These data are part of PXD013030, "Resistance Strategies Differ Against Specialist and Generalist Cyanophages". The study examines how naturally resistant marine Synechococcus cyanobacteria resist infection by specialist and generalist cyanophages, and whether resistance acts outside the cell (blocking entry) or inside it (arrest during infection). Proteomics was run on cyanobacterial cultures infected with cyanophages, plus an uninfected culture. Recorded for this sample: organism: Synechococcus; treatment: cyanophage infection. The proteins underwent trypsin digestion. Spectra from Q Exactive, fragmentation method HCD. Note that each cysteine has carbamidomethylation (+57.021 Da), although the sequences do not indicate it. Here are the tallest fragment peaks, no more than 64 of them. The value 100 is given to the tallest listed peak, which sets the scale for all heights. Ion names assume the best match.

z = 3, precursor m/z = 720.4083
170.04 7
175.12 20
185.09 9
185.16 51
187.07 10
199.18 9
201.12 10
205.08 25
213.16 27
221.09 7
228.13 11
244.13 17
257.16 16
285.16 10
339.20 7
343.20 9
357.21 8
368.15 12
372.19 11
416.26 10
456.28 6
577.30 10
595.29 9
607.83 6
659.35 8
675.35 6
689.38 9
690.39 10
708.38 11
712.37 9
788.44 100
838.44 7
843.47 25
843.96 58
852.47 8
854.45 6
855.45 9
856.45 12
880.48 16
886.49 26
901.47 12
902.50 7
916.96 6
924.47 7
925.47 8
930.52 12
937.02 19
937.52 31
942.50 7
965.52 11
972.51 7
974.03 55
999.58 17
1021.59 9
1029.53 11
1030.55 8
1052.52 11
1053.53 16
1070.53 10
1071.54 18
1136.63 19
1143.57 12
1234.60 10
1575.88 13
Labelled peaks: 175.12 y1; 416.26 y4; 886.49 y8; 999.58 y9; 1136.63 y10; 1575.88 y15; 788.44 y15++; 852.47 y16++; 930.52 y18++; 974.03 y19++; 213.16 b2; 357.21 b4; 456.28 b5; 843.47 y16-H2O++; 843.96 y16-NH3++; 965.52 y19-NH3++; 339.20 b4-H2O; 185.16 a2; 201.12 int(LS); 228.13 int(VQ); 244.13 int(SGV); 285.16 int(GVQ); 343.20 int(TGAL); 372.19 int(SGVQ)
First choice: VLSGVQPTGALHLGNWLGAIR, confident
PTMs: none | Formula: C98H159N29O26 | Intensity explained: 55% | Backbone bonds with an ion: 10 of 20 | Measured neutral mass: 2158.203 Da